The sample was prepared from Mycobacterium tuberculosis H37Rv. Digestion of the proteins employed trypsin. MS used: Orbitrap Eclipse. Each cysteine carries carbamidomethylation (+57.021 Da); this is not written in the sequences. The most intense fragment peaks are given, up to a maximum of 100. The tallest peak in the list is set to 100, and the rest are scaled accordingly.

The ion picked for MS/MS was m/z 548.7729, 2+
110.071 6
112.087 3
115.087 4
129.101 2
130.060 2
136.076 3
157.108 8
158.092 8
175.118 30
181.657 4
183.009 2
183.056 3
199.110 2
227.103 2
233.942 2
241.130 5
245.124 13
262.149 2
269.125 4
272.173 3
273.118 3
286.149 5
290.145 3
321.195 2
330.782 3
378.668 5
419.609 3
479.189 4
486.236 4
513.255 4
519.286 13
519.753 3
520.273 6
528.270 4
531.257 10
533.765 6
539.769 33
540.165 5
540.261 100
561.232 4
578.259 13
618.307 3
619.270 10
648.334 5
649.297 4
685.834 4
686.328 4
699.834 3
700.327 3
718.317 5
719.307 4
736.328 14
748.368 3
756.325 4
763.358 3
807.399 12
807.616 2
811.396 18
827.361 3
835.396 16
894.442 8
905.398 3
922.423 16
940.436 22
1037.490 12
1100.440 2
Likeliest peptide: REYEASVSR (99%)
Mods: none
Monoisotopic mass: 1095.5309 Da
Error: +0.3 ppm
Matched intensity: 69%
Cleavages seen: 8 of 8
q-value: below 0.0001
Protein's organism: Mycobacterium tuberculosis
Order taken from the database: none
Matched peaks:
112.087	R-NH3 immonium
136.076	Y immonium
157.108	y1-H2O+
158.092	y1-NH3+
175.118	y1+
245.124	y2-NH3+
262.149	y2+
269.125	b2-NH3+
286.149	b2+
519.286	y5+
539.769	precursor-H2O++
540.261	precursor-NH3++
561.232	b4-NH3+
578.259	b4+
648.334	y6+
649.297	b5+
718.317	b6-H2O+
719.307	b6-NH3+
736.328	b6+
807.399	a7+
811.396	y7+
835.396	b7+
905.398	b8-NH3+
922.423	b8+
940.436	y8+